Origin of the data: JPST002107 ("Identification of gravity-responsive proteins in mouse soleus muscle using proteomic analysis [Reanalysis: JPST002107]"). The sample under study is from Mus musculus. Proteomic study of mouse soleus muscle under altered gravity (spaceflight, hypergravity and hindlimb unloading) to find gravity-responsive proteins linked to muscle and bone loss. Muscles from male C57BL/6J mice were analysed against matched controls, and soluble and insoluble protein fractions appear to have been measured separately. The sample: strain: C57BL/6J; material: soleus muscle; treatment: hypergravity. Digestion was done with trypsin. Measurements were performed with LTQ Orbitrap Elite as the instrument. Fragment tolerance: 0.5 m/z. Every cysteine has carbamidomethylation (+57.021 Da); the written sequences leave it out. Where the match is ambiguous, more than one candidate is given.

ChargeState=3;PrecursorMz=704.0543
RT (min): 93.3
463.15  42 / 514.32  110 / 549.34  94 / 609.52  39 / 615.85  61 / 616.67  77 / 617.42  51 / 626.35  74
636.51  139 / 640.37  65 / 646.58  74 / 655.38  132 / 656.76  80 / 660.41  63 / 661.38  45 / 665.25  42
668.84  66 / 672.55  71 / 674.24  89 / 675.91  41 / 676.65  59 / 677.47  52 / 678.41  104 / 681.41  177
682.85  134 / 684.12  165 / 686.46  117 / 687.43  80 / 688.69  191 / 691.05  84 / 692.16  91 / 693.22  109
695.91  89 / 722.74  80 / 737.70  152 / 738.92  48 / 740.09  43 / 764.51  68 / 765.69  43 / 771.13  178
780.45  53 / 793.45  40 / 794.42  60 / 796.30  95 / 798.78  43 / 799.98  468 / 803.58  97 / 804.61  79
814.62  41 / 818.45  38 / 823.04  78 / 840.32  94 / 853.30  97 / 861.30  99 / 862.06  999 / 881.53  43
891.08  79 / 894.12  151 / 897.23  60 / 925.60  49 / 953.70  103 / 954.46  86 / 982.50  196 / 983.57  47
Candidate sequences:
* FGGGSVELLKQMVSKGFLGR [99%]
PTMs: none
Share of listed intensity explained: 14%
Cleavages seen: 7 of 19
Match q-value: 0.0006
Protein match: Trifunctional enzyme subunit alpha, mitochondrial (Hadha, Q8BMS1)
Residues: 611-630
Stretches of unproven order: G3-S5, E7-L8, L9-V13, S14-K15, G16-R20
Peak labels:
m/z 549.34: y5
m/z 655.38: y19 3+
m/z 682.85: y12 2+
m/z 764.51: y7
m/z 765.69: y7 M+1
m/z 803.58: y14 2+
m/z 853.30: y15 2+
m/z 953.70: y18 2+
m/z 982.50: y19 2+